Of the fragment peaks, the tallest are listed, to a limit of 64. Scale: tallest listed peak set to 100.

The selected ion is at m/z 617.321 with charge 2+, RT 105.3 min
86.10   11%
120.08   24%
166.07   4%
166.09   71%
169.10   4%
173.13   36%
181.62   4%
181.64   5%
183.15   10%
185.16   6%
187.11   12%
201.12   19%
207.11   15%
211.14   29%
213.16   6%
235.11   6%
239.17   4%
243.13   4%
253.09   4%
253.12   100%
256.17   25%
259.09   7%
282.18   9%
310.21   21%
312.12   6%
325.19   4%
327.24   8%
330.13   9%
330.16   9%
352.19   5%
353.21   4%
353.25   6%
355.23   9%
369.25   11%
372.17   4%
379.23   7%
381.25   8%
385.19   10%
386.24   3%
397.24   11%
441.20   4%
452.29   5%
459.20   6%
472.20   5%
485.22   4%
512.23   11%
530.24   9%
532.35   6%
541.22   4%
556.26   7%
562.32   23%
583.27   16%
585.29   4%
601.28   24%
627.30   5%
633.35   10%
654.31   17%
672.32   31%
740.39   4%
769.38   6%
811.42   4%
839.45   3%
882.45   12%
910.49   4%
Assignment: SLEEAAAPLVSF
Conf.: very high, 99%
Elemental formula: C56H88N12O19
Calculated monoisotopic mass: 1232.6289 Da
Bonds covered: 10 of 11
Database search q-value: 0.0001
Protein's organism: Arabidopsis thaliana
Precursor neutral mass: 1232.627 Da
Peptide ends: one end was not made by the enzyme
Residues whose order the peaks leave open: S1-L2
Peak labels: 253.12 (y2), 166.09 (y1), 173.13 (a2), 672.32 (b7), 211.14 (int. PL), 120.08 (F immonium), 601.28 (b6), 562.32 (y5), 310.21 (int. PLV), 201.12 (b2), 654.31 (b7-H2O), 583.27 (b6-H2O), 882.45 (b9), 187.11 (int. VS), 397.24 (int. PLVS), 512.23 (b5-H2O), 86.10 (L/I immonium), 633.35 (y6), 183.15 (int. PL-CO), 330.13 (int. EEA), 282.18 (int. APL), 530.24 (b5), 330.16 (b3), 381.25 (int. APLV), 259.09 (int. EE), 312.12 (int. EEA-H2O), 185.16 (int. LV-CO), 235.11 (y2-H2O), 213.16 (int. LV), 459.20 (b4), 769.38 (b8), 352.19 (y3), 243.13 (int. LE), 353.21 (int. AAPL), 372.17 (int. LEE), 169.10 (int. AP), 441.20 (b4-H2O)

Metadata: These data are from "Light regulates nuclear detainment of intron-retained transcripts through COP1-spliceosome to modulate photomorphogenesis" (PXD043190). Species: Arabidopsis thaliana. Experimental condition: genotype: DCS1 overexpression (YFP tag); treatment: immunoprecipitation bait DCS1 (YFP tag). Cleaved with trypsin. Which instrument and fragmentation? Orbitrap Fusion and HCD.